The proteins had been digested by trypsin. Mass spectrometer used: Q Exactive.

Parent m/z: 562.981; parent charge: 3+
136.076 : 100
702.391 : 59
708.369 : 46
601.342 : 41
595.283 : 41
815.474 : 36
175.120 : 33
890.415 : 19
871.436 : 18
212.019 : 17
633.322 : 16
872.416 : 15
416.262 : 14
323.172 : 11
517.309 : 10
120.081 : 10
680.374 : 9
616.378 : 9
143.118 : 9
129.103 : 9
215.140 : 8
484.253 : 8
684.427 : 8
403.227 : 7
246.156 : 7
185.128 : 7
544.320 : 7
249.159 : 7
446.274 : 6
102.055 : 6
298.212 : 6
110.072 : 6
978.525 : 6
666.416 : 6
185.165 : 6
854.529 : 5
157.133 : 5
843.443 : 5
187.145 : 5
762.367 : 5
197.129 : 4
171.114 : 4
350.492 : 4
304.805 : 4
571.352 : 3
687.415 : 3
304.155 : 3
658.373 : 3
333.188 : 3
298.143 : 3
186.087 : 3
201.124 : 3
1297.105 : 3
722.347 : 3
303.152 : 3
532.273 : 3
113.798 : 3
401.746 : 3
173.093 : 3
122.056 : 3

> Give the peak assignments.
175.120 -> y1, 403.227 -> y3, 532.273 -> y4, 633.322 -> y5, 762.367 -> y6, 890.415 -> y8, 571.352 -> b5, 684.427 -> b6, 854.529 -> b8, 872.416 -> y8-H2O, 666.416 -> b6-H2O, 102.055 -> E immonium

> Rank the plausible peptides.
KIELSIIGAETELDR - very high, 99%

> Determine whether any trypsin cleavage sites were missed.
After K1; 1 in total.

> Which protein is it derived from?
Chemotaxis protein CheA (cheA, P29072), residues 378 to 392.

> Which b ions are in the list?
b5, b6 and b8.

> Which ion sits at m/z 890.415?
That's y8 at m/z 890.415, in other words the last 8 residues (GAETELDR), charge 1+.